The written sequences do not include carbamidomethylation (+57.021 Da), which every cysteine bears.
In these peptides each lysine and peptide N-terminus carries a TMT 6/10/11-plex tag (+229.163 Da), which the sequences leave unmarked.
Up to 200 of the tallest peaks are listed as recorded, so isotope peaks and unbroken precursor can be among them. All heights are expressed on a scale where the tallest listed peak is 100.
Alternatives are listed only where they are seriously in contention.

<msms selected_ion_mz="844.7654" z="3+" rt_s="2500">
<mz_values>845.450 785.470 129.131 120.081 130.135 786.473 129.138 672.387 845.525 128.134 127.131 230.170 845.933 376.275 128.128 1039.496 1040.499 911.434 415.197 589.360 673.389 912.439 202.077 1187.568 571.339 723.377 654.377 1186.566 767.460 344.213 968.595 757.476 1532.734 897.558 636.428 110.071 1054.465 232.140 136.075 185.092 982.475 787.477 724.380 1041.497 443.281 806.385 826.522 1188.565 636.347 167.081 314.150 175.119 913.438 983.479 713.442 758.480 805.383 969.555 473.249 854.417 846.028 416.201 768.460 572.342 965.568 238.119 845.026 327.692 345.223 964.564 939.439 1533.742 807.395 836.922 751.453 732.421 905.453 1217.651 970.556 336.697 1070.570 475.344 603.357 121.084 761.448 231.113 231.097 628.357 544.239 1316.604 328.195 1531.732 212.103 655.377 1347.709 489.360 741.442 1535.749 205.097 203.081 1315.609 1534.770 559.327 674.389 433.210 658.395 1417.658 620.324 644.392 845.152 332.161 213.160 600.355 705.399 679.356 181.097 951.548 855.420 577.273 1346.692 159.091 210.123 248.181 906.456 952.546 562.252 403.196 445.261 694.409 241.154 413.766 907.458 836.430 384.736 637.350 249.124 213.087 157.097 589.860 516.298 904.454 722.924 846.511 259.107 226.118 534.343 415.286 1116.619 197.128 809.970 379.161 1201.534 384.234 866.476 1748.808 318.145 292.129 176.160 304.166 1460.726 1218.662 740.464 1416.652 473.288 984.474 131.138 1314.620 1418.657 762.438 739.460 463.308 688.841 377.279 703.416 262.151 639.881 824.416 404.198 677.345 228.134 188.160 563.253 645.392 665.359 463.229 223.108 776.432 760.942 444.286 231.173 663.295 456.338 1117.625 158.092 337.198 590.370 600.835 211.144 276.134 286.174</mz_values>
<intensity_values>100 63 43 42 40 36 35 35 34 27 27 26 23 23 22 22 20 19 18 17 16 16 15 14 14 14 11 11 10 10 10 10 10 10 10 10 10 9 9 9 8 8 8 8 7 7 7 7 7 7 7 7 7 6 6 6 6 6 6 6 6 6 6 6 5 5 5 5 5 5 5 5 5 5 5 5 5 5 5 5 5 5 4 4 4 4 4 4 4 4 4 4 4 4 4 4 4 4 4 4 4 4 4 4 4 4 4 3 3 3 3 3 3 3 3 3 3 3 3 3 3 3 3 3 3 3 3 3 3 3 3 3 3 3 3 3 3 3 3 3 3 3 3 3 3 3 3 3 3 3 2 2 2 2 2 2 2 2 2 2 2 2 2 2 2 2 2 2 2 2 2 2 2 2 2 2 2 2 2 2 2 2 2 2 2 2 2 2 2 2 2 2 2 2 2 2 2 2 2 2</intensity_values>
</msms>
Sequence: NVQTLPSFTEFGAGMSYQLGR, 0.99
Modifications: only the fixed ones
Elemental formula: C110[13C]4H175N28[15N]O34S
Monoisotopic mass: 2531.2681 Da
Bond coverage: 18 of 20
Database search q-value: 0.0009
From protein: TonB-dependent receptor (EU348_06015, A0A411DK81)
Peak assignments: 175.119 y1+, 232.140 y2+, 345.223 y3+, 636.347 y5+, 723.377 y6+, 854.417 y7+, 911.434 y8+, 982.475 y9+, 1039.496 y10+, 1186.566 y11+, 1315.609 y12+, 1416.652 y13+, 344.213 b1+, 443.281 b2+, 571.339 b3+, 672.387 b4+, 785.470 b5+, 969.555 b7+, 1116.619 b8+, 158.092 y1-NH3+, 654.377 b4-H2O+, 767.460 b5-H2O+, 951.548 b7-H2O+, 415.286 a2+, 644.392 a4+, 757.476 a5+, 157.097 int(PS-CO), 167.081 int(PS-H2O), 185.092 int(PS), 205.097 int(FG), 211.144 int(LP), 213.087 int(TE-H2O), 228.134 int(VQ), 231.097 int(TE), 231.113 int(FT-H2O), 249.124 int(FT), 276.134 int(FGA), 292.129 int(YQ), 314.150 int(PSF-H2O), 332.161 int(PSF), 379.161 int(SYQ), 433.210 int(PSFT), 562.252 int(PSFTE), 120.081 imm(F), 136.075 imm(Y), 230.170 intact tag, 127.131 reporter ion, 128.128 reporter ion, 128.134 reporter ion, 129.131 reporter ion, 129.138 reporter ion, 130.135 reporter ion, 131.138 reporter ion, 121.084 imm(F) M+1, 231.173 intact tag M+1, 444.286 b2+ M+1, 563.253 int(PSFTE) M+1, 572.342 b3+ M+1, 637.350 y5+ M+1, 645.392 a4+ M+1, 655.377 b4-H2O+ M+1, 673.389 b4+ M+1, 674.389 b4+ M+2, 724.380 y6+ M+1, 758.480 a5+ M+1, 768.460 b5-H2O+ M+1, 786.473 b5+ M+1, 787.477 b5+ M+2, 855.420 y7+ M+1, 912.439 y8+ M+1, 913.438 y8+ M+2, 952.546 b7-H2O+ M+1, 970.556 b7+ M+1, 983.479 y9+ M+1, 984.474 y9+ M+2, 1040.499 y10+ M+1, 1041.497 y10+ M+2, 1117.625 b8+ M+1, 1187.568 y11+ M+1, 1188.565 y11+ M+2, 1316.604 y12+ M+1, 1417.658 y13+ M+1, 1418.657 y13+ M+2
Probable co-eluting peptide: NEFGFDDFLK/2 at m/z 845.45, with 376.275 y1+, 489.360 y2+, 620.324 b3+, 636.428 y3+, 677.345 b4+, 751.453 y4+, 824.416 b5+, 866.476 y5+, 939.439 b6+, 1054.465 b7+, 1070.570 y7+, 1201.534 b8+, 1314.620 b9+

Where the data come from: The sample was sourced from Chryseobacterium sp. P567. Protein digestion was performed with trypsin. Instrument used: Orbitrap Exploris 480. Fragmentation used: HCD.